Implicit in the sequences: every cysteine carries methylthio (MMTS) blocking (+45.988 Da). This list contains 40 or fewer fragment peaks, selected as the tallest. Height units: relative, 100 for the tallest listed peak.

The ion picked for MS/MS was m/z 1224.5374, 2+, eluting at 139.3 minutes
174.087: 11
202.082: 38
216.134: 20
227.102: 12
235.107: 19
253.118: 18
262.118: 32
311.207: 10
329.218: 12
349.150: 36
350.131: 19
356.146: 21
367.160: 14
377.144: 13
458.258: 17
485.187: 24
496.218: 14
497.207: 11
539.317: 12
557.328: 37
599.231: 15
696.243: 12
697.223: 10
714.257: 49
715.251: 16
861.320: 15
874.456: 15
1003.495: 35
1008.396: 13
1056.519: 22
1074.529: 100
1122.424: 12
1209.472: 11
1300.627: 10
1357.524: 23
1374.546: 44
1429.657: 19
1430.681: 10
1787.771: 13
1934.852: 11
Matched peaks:
174.087 int NS-CO
202.082 int NS
216.134 b2
227.102 int PE
235.107 y2-H2O
253.118 y2
262.118 int FN
311.207 b3-H2O
329.218 b3
349.150 y3-H2O
350.131 y3-NH3
356.146 int PEE
367.160 y3
377.144 int NDF
458.258 b4
485.187 int PEEE
496.218 y4-H2O
497.207 y4-NH3
539.317 b5-H2O
557.328 b5
599.231 int PEEEN
714.257 int PEEEND
874.456 b8
1003.495 b9
1056.519 b10-H2O
1074.529 b10
1300.627 b12
1357.524 y11-NH3
1374.546 y11
1429.657 b13
1787.771 b16
1934.852 b17
First choice: SKIEVSTEEAPEEENDFFNSF
Conf.: 99%
Modified residues: none | Chemical formula: C107H154N24O42 | Precursor error: -2.0 ppm | Bonds covered: 13 of 20 | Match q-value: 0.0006 | Termini: one end was not made by the enzyme | Order not fixed by the main ion series: S1-K2, S6-E8, P11-E12, E14-D16, S20-F21

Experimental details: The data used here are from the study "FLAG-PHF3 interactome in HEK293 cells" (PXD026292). The sample comes from Homo sapiens. Sample details: strain: HEK293T; material: cells (anti-FLAG immunoprecipitate); time: 48 h after transfection. Protein digestion was performed with trypsin. The fragmentation method was HCD, and the measurements were made on Q Exactive.